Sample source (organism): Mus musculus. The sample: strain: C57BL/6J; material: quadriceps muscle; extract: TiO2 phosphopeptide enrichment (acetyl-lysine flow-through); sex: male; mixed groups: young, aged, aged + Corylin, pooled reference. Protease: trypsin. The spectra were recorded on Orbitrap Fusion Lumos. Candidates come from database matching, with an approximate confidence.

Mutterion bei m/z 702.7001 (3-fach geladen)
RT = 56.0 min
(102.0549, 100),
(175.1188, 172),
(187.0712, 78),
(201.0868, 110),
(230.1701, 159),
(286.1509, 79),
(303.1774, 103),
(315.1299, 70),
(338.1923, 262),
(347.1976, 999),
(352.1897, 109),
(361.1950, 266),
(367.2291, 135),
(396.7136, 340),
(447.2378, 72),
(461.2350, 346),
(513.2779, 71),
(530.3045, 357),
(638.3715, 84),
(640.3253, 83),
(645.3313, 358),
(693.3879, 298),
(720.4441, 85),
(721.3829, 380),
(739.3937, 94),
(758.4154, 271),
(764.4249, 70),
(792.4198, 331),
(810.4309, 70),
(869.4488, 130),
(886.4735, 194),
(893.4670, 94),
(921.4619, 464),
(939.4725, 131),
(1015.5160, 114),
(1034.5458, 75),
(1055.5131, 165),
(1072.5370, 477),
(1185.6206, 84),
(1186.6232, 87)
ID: no peptide assigned